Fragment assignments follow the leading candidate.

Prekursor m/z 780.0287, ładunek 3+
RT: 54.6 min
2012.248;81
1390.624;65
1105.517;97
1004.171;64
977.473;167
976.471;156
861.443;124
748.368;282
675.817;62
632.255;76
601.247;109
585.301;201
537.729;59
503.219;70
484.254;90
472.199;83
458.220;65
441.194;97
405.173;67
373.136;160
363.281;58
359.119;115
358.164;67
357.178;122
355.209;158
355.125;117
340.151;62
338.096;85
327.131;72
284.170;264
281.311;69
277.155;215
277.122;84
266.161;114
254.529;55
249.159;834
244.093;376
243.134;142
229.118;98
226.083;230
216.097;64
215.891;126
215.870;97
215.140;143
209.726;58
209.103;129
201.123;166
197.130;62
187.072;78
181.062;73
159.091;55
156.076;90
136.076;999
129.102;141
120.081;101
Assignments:
136.076	immonium Y
249.159	a2
244.093	int EN
748.368	y6
284.170	y2
226.083	int EN-H2O
277.155	b2
585.301	y5
977.473	y8 M+1
201.123	int ID-CO
373.136	int ENE
355.209	y3
976.471	y8
215.140	int IE-CO
243.134	int IE
129.102	y1-H2O
209.103	int AH
861.443	y7
357.178	int IEN
355.125	int ENE-H2O
359.119	int DAGD
266.161	y2-H2O
229.118	int ID
1105.517	y9
484.254	y4
187.072	int DA
632.255	b5-NH3
503.219	b4-NH3
1390.624	y12
216.097	int EN-CO
Top candidate: YIENEIDAGDLEDIYTEAHK
Reliability: secure
Mods: none; Share of listed intensity explained: 76%; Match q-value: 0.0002; Observed mass: 2337.064 Da

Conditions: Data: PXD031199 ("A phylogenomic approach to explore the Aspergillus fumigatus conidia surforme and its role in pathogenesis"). Recorded for this sample: material: conidial surface peptides (trypsin shaving); medium: potato dextrose agar. Protease: trypsin. Instrument of acquisition: Q Exactive HF.